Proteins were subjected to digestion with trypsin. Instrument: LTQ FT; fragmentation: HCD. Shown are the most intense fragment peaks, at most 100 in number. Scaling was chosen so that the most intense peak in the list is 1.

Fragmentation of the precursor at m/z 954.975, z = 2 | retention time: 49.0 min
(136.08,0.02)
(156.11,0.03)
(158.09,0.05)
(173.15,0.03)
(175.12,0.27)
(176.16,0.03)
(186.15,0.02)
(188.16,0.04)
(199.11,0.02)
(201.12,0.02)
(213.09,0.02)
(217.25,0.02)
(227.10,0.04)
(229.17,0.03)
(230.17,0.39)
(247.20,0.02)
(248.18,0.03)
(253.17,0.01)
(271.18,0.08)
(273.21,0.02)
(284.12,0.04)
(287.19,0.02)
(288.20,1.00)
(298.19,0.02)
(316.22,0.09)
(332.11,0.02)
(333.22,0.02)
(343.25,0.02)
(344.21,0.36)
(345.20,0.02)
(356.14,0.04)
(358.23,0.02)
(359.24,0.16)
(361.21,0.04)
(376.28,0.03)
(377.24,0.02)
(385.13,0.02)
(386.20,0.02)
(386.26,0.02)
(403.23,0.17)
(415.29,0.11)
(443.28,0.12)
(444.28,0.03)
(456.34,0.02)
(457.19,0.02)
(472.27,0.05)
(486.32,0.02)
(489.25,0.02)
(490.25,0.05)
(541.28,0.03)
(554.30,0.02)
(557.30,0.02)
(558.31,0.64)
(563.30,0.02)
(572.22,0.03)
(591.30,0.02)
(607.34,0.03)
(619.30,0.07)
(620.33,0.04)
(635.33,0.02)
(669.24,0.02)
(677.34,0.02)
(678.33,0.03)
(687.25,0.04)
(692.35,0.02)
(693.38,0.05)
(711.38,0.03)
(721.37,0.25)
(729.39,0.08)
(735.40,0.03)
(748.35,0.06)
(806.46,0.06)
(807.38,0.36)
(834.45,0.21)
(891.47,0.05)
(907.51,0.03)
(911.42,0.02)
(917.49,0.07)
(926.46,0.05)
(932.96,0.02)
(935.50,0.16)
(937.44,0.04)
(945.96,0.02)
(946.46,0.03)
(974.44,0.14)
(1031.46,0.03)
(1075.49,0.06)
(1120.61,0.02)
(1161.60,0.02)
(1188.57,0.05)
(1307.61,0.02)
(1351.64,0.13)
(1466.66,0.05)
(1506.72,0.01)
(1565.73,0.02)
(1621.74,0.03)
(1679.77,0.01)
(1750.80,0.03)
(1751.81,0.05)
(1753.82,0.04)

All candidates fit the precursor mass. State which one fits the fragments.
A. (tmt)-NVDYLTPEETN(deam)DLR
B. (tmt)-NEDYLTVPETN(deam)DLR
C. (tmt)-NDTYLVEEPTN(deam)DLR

Candidate A.

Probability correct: 0.99
Fragment matches: 136.08 [Y immonium], 158.09 [y1-NH3], 175.12 [y1], 199.11 [internal TP], 227.10 [internal PE], 230.17 [tag ion], 271.18 [y2-NH3], 288.20 [y2], 316.22 [a1], 332.11 [internal TN(deam)D], 344.21 [b1], 356.14 [internal PEE], 386.20 [y3-NH3], 403.23 [y3], 415.29 [a2], 443.28 [b2], 457.19 [internal TPEE], 541.28 [b3-NH3], 558.31 [b3], 572.22 [internal PEETN(deam)], 619.30 [y5], 687.25 [internal PEETN(deam)D], 693.38 [a4], 721.37 [b4], 748.35 [y6], 806.46 [a5], 834.45 [b5], 907.51 [a6], 917.49 [b6-H2O], 935.50 [b6], 945.96 [prec-H2O 2+], 946.46 [prec-NH3 2+], 974.44 [y8], 1075.49 [y9], 1161.60 [b8], 1188.57 [y10], 1351.64 [y11], 1466.66 [y12], 1506.72 [b11], 1565.73 [y13], 1621.74 [b12]